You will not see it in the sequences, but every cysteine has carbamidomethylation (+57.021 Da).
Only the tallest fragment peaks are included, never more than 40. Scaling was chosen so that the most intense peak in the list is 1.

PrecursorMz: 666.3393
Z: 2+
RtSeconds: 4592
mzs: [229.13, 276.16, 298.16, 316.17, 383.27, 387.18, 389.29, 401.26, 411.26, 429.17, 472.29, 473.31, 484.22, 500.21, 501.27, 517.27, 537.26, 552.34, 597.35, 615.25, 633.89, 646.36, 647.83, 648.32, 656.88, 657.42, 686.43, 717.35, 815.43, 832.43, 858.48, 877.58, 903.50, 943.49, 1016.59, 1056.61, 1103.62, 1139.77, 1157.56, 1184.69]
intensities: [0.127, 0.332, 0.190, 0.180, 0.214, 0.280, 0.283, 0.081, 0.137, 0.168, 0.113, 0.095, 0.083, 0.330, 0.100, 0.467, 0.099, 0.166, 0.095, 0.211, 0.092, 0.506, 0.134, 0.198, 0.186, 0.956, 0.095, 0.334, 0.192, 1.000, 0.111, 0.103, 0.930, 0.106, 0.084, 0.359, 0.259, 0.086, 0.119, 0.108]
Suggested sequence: IDSLADAEQLTR (0.99)
PTMs: none | Molecular formula: C55H94N16O22 | Intensity explained: 82% | Bond coverage: 10 of 11 | Protein: Histidinol dehydrogenase (AB1Y20_020653, A0AB34JVT2) | Protein's organism: Prymnesium parvum | Observed mass: 1330.664 Da | Residues whose order the peaks leave open: I1-D2
Identified fragments: y(2) 276.16, y(3) 389.29, y(4) 517.27, y(5) 646.36, y(6) 717.35, y(7) 832.43, y(8) 903.50, y(9) 1016.59, y(10) 1103.62, y(10)^2+ 552.34, b(2) 229.13, b(3) 316.17, b(4) 429.17, b(5) 500.21, b(6) 615.25, b(7) 686.43, b(8) 815.43, b(9) 943.49, b(10) 1056.61, b(11) 1157.56, b(3)-H2O 298.16, b(4)-H2O 411.26, b(6)-H2O 597.35, a(4) 401.26, a(5) 472.29, precursor-H2O^2+ 657.42, b(5) iso1 501.27

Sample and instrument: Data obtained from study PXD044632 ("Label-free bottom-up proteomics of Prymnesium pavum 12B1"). Species of origin: Prymnesium parvum. Recorded for this sample: strain: 12B1; material: lyophilized cell pellet; extract: tryptic peptides (urea/SDS lysate). The proteins had been digested by trypsin. Acquisition details: instrument Orbitrap Fusion, fragmentation CID. Fragments were measured at unit resolution, so match them within 0.5 m/z.